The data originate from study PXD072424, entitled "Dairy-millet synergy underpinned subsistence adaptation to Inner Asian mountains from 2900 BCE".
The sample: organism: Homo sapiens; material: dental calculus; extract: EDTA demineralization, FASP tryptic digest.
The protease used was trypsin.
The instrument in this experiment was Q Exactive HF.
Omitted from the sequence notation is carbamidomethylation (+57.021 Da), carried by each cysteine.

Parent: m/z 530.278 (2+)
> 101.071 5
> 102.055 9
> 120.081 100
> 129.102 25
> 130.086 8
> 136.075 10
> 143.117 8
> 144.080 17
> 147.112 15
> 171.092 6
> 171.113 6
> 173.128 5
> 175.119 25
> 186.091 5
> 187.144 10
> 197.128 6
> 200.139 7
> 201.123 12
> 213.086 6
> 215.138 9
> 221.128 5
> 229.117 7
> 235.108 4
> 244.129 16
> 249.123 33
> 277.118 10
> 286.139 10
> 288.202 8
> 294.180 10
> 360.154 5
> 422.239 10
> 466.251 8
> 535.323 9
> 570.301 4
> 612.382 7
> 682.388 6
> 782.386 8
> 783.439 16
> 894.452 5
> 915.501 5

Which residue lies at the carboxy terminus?
Residue: lysine (K).

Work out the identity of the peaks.
147.112: y1 +K | 294.180: y2 +F | 422.239: y4 +GA | 535.323: y5 +L | 682.388: y6 +F | 783.439: y7 +T | 277.118: b2 +FE | 129.102: y1-H2O | 130.086: y1-NH3 | 360.154: b3-H2O | 249.123: a2 | 143.117: internal-LG-CO | 171.113: internal-LG | 102.055: Imm-E | 120.081: Imm-F

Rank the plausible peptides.
FETFLGAFK
Match confidence: high, 99%

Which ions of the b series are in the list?
b2.

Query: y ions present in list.
y1, y2, y4, y5, y6 and y7.

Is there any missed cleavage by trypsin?
There are none.